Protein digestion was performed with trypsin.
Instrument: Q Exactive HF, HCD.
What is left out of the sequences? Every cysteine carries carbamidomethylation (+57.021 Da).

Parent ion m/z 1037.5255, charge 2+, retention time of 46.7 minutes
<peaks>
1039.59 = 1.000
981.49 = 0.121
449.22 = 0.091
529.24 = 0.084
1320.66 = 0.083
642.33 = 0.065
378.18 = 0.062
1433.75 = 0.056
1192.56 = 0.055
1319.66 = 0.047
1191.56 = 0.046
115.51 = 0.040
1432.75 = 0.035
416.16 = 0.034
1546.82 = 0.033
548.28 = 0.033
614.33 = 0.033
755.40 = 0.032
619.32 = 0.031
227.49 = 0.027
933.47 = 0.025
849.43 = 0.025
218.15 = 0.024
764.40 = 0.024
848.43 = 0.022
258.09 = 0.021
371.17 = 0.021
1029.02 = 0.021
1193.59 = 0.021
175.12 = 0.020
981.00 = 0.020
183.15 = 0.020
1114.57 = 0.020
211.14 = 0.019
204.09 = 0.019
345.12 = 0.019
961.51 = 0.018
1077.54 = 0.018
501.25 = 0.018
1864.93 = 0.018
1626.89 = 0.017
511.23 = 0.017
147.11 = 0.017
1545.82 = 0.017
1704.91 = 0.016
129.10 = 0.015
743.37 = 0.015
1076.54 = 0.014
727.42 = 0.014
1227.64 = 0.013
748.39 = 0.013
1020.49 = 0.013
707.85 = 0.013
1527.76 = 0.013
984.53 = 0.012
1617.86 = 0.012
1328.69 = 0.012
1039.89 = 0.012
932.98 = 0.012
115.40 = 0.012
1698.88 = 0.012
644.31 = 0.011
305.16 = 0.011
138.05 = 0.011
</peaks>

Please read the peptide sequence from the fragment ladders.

The neutral mass of the precursor (m/z 1037.5255, 2+) is 2073.036 Da.

Reading from the C-terminal end, the y series starts at water plus a proton (19.018):
y1 147.11: +128.09 = K
y2 218.15: +71.04 = A
y3 378.18: +160.03 = C(+57.02)
y4 449.22: +71.04 = A
y5 548.28: +99.06 = V
y6 619.32: +71.04 = A
y8 848.43: +229.11 = a mass that would fit Q + T
y9 961.51: +113.08 = L/I
y10 1076.54: +115.03 = D
y11 1191.56: +115.02 = D
y12 1319.66: +128.10 = K
y13 1432.75: +113.09 = L/I
y14 1545.82: +113.07 = L/I
The last y ion falls 528.22 short of MH+, which corresponds to an open gap

Reading the b ions from the N-terminus, with a proton (1.007) as the start:
b2 211.14: +210.13 = a mass that would fit L/I + P
b3 371.17: +160.03 = C(+57.02)
b5 529.24: +158.07 = a mass that would fit A + S, or G + T
b6 642.33: +113.09 = L/I
b7 755.40: +113.07 = L/I

Sequence with mass gaps: [gap 210.13]C[gap 158.07]LLKDDL[gap 229.11]AVACAK. Leu and Ile weigh the same, so both are written L.

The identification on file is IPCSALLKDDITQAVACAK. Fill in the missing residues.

210.13 Da is IP, whose residues add up to 210.137.
158.07 Da is SA, whose residues add up to 158.069.
229.11 Da is TQ, whose residues add up to 229.106.
Total: 2073.060 Da calculated, 2073.036 Da from the precursor.

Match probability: 0.90
Annotated peaks: 129.10 y1-H2O, 147.11 y1, 183.15 a2, 211.14 b2, 218.15 y2, 345.12 int(PCS), 371.17 b3, 378.18 y3, 416.16 int(PCSA), 449.22 y4, 501.25 a5, 511.23 b5-H2O, 529.24 b5, 548.28 y5, 614.33 a6, 619.32 y6, 642.33 b6, 727.42 a7, 755.40 b7, 764.40 y14-H2O(2+), 848.43 y8, 961.51 y9, 981.00 y18(2+), 981.49 b9-NH3, 1029.02 parent-NH3(2+), 1076.54 y10, 1077.54 y10 13C, 1191.56 y11, 1192.56 y11 13C, 1319.66 y12, 1432.75 y13, 1433.75 y13 13C, 1545.82 y14